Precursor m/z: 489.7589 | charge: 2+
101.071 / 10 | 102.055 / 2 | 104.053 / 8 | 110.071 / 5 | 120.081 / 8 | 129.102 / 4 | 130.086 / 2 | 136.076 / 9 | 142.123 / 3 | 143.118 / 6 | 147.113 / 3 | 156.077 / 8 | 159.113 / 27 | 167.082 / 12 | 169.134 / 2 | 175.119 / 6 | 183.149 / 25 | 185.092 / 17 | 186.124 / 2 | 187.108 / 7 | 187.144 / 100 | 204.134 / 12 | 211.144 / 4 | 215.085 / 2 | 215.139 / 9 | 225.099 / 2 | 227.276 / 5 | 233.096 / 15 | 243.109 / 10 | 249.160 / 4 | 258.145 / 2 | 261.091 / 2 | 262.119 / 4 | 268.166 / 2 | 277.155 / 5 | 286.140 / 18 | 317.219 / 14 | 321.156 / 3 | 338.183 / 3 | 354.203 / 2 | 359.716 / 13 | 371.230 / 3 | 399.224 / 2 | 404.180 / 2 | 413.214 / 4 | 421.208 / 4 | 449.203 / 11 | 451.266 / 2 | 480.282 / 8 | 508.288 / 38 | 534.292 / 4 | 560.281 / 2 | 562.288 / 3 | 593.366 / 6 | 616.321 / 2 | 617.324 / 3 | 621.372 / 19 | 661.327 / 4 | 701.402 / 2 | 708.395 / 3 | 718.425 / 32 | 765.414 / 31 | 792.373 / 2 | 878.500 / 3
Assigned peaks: y1 = 175.119, y2 = 338.183, y3 = 451.266, y4 = 508.288, y5 = 621.372, y6 = 718.425, y6++ = 359.716, b2 = 261.091, y2-NH3 = 321.156, y6-NH3 = 701.402, a1 = 102.055, a2 = 233.096, internal PIG = 268.166, immonium M = 104.053, immonium Y = 136.076
Sequence: EMPIGLYR
Chance of being right: 0.99
Chemical formula: C44H71N11O12S
Explained intensity: 26%
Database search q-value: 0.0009
Precursor neutral mass: 977.503 Da
Termini: one end was not made by the enzyme

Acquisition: The enzyme used for digestion was trypsin. Fragmented by HCD.